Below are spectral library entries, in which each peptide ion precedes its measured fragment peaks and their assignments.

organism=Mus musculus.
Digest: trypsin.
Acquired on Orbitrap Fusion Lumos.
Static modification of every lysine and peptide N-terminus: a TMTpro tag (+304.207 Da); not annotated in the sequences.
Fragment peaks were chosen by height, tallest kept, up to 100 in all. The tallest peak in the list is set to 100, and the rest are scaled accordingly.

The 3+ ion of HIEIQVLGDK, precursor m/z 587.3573
Mz: 185.164 relInt: 2
Mz: 197.128 relInt: 2
Mz: 200.139 relInt: 3 id: internal QV-CO
Mz: 215.138 relInt: 1
Mz: 225.123 relInt: 2
Mz: 228.133 relInt: 2 id: internal QV
Mz: 230.169 relInt: 3
Mz: 233.179 relInt: 1
Mz: 242.149 relInt: 6 id: internal IQ
Mz: 305.214 relInt: 3 id: whole tag
Mz: 341.218 relInt: 2 id: internal IQV
Mz: 353.181 relInt: 1 id: internal EIQ-H2O
Mz: 371.191 relInt: 1 id: internal EIQ
Mz: 388.287 relInt: 3
Mz: 398.747 relInt: 1
Mz: 414.277 relInt: 4 id: a1+
Mz: 442.272 relInt: 30 id: b1+
Mz: 451.319 relInt: 21 id: y1+
Mz: 462.773 relInt: 2
Mz: 527.361 relInt: 3 id: a2+
Mz: 555.356 relInt: 19 id: b2+
Mz: 566.345 relInt: 13 id: y2+
Mz: 605.356 relInt: 1 id: y3-H2O+
Mz: 622.364 relInt: 2
Mz: 623.367 relInt: 65 id: y3+
Mz: 656.403 relInt: 9 id: a3+
Mz: 683.398 relInt: 1
Mz: 684.398 relInt: 100 id: b3+
Mz: 735.447 relInt: 1
Mz: 736.451 relInt: 40 id: y4+
Mz: 751.477 relInt: 2
Mz: 769.487 relInt: 12 id: a4+
Mz: 779.472 relInt: 2 id: b4-H2O+
Mz: 797.482 relInt: 55 id: b4+
Mz: 814.509 relInt: 18
Mz: 835.518 relInt: 13 id: y5+
Mz: 897.545 relInt: 13 id: a5+
Mz: 907.530 relInt: 4 id: b5-H2O+
Mz: 925.540 relInt: 81 id: b5+
Mz: 945.566 relInt: 2 id: y6-H2O+
Mz: 946.551 relInt: 2 id: y6-NH3+
Mz: 963.576 relInt: 2 id: y6+
Mz: 979.588 relInt: 2
Mz: 996.614 relInt: 3 id: a6+
Mz: 1013.483 relInt: 1
Mz: 1024.608 relInt: 14 id: b6+
Mz: 1173.619 relInt: 6
Match confidence: 99%

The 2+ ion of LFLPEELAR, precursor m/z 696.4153
Mz: 120.080 relInt: 12 id: immonium F
Mz: 136.075 relInt: 5
Mz: 149.102 relInt: 4
Mz: 158.092 relInt: 7 id: y1-NH3+
Mz: 175.118 relInt: 35 id: y1+
Mz: 205.380 relInt: 6
Mz: 227.102 relInt: 13 id: internal PE
Mz: 229.129 relInt: 13 id: y2-NH3+
Mz: 230.169 relInt: 21
Mz: 251.019 relInt: 5
Mz: 287.171 relInt: 6
Mz: 305.213 relInt: 18 id: whole tag
Mz: 319.192 relInt: 7
Mz: 356.144 relInt: 14 id: internal PEE
Mz: 359.240 relInt: 19 id: y3+
Mz: 383.924 relInt: 6
Mz: 390.266 relInt: 7
Mz: 390.301 relInt: 10 id: a1+
Mz: 394.927 relInt: 6
Mz: 418.298 relInt: 41 id: b1+
Mz: 429.203 relInt: 7
Mz: 451.319 relInt: 25
Mz: 469.227 relInt: 11 id: internal LPEE
Mz: 488.281 relInt: 18 id: y4+
Mz: 544.403 relInt: 6
Mz: 546.275 relInt: 6
Mz: 546.356 relInt: 11
Mz: 565.366 relInt: 24 id: b2+
Mz: 600.313 relInt: 6
Mz: 627.304 relInt: 6
Mz: 650.457 relInt: 8 id: a3+
Mz: 654.343 relInt: 8
Mz: 659.439 relInt: 16
Mz: 678.448 relInt: 55 id: b3+
Mz: 714.379 relInt: 31 id: y6+
Mz: 885.521 relInt: 8
Mz: 904.534 relInt: 8
Mz: 974.531 relInt: 31 id: y8+
Mz: 1025.613 relInt: 8
Mz: 1033.587 relInt: 22 id: b6+
Mz: 1087.602 relInt: 7
Mz: 1162.655 relInt: 18
Mz: 1193.679 relInt: 7
Mz: 1213.664 relInt: 8
Mz: 1216.666 relInt: 8
Mz: 1219.681 relInt: 11
Mz: 1230.684 relInt: 48
Mz: 1231.684 relInt: 100
Mz: 1261.674 relInt: 8
Mz: 1263.692 relInt: 9
Mz: 1367.440 relInt: 8
Match confidence: 99%

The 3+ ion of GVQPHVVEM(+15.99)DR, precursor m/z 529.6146
Mz: 110.071 relInt: 10 id: immonium H
Mz: 112.087 relInt: 1 id: immonium R-NH3
Mz: 116.070 relInt: 2
Mz: 143.081 relInt: 2
Mz: 158.092 relInt: 3 id: y1-NH3+
Mz: 166.061 relInt: 4
Mz: 175.118 relInt: 23 id: y1+
Mz: 199.144 relInt: 1 id: internal VV
Mz: 207.123 relInt: 30 id: internal PH-CO
Mz: 226.118 relInt: 1 id: internal QP
Mz: 230.170 relInt: 2
Mz: 235.118 relInt: 18 id: internal PH
Mz: 254.113 relInt: 3
Mz: 273.119 relInt: 2 id: y2-NH3+
Mz: 290.145 relInt: 3 id: y2+
Mz: 305.214 relInt: 2 id: whole tag
Mz: 312.131 relInt: 1
Mz: 334.186 relInt: 3 id: internal PHV
Mz: 356.156 relInt: 3
Mz: 362.235 relInt: 20 id: b1+
Mz: 373.182 relInt: 8 id: y3-CH4SO+
Mz: 388.287 relInt: 2
Mz: 420.154 relInt: 1 id: y3-NH3+
Mz: 433.254 relInt: 1 id: internal PHVV
Mz: 433.308 relInt: 9 id: a2+
Mz: 437.181 relInt: 3 id: y3+
Mz: 451.319 relInt: 3
Mz: 460.203 relInt: 1
Mz: 461.303 relInt: 51 id: b2+
Mz: 478.329 relInt: 14
Mz: 484.214 relInt: 1
Mz: 502.224 relInt: 8 id: y4-CH4SO+
Mz: 508.280 relInt: 15 id: precursor-CH4SO+++
Mz: 561.366 relInt: 9 id: a3+
Mz: 566.222 relInt: 6 id: y4+
Mz: 572.335 relInt: 3 id: b3-NH3+
Mz: 588.359 relInt: 2
Mz: 589.361 relInt: 100 id: b3+
Mz: 598.387 relInt: 1
Mz: 665.290 relInt: 22 id: y5+
Mz: 686.414 relInt: 4 id: b4+
Mz: 700.360 relInt: 40 id: y6-CH4SO+
Mz: 764.358 relInt: 18 id: y6+
Mz: 778.452 relInt: 6
Mz: 786.465 relInt: 1
Mz: 787.468 relInt: 4
Mz: 795.478 relInt: 33 id: a5+
Mz: 806.447 relInt: 4 id: b5-NH3+
Mz: 823.472 relInt: 35 id: b5+
Mz: 837.419 relInt: 16 id: y7-CH4SO+
Mz: 892.506 relInt: 2
Mz: 894.546 relInt: 6 id: a6+
Mz: 901.417 relInt: 9 id: y7+
Mz: 922.541 relInt: 10 id: b6+
Mz: 934.470 relInt: 27 id: y8-CH4SO+
Mz: 993.613 relInt: 2 id: a7+
Mz: 998.468 relInt: 12 id: y8+
Mz: 1021.609 relInt: 5 id: b7+
Mz: 1044.520 relInt: 2
Mz: 1045.504 relInt: 2
Mz: 1058.530 relInt: 2
Mz: 1062.528 relInt: 2 id: y9-CH4SO+
Mz: 1109.512 relInt: 1
Mz: 1122.659 relInt: 1 id: a8+
Mz: 1150.652 relInt: 2 id: b8+
Mz: 1201.577 relInt: 44
Mz: 1345.665 relInt: 2
Mz: 1362.691 relInt: 3
Mz: 1426.689 relInt: 2
Mz: 1437.792 relInt: 3
Mz: 1451.811 relInt: 1
Mz: 1505.808 relInt: 2
Mz: 1523.828 relInt: 39
Mz: 1569.807 relInt: 2
Match confidence: 99%

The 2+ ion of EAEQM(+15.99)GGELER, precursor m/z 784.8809
Mz: 175.119 relInt: 9 id: y1+
Mz: 230.170 relInt: 2
Mz: 233.180 relInt: 1
Mz: 305.214 relInt: 1 id: whole tag
Mz: 400.218 relInt: 1 id: y3-NH3+
Mz: 406.261 relInt: 2 id: a1+
Mz: 417.244 relInt: 4 id: y3+
Mz: 434.256 relInt: 7 id: b1+
Mz: 505.293 relInt: 3 id: b2+
Mz: 585.357 relInt: 3
Mz: 634.336 relInt: 6 id: b3+
Mz: 660.330 relInt: 3 id: y6+
Mz: 709.861 relInt: 5
Mz: 734.398 relInt: 4 id: a4+
Mz: 762.393 relInt: 4 id: b4+
Mz: 845.428 relInt: 2 id: b5-CH4SO+
Mz: 871.424 relInt: 4 id: y8-CH4SO+
Mz: 909.426 relInt: 1 id: b5+
Mz: 1000.465 relInt: 2 id: y9-CH4SO+
Mz: 1071.502 relInt: 7 id: y10-CH4SO+
Mz: 1088.515 relInt: 3 id: b8-CH4SO+
Mz: 1135.499 relInt: 1 id: y10+
Mz: 1152.515 relInt: 1 id: b8+
Mz: 1200.548 relInt: 1
Mz: 1272.580 relInt: 1
Mz: 1275.586 relInt: 2
Mz: 1326.594 relInt: 2
Mz: 1330.623 relInt: 3
Mz: 1343.615 relInt: 10
Mz: 1344.615 relInt: 20
Mz: 1347.679 relInt: 2
Mz: 1407.612 relInt: 3
Mz: 1408.616 relInt: 6
Mz: 1419.705 relInt: 11
Mz: 1433.714 relInt: 2
Mz: 1485.726 relInt: 2
Mz: 1504.751 relInt: 100
Mz: 1550.741 relInt: 2
Match confidence: 99%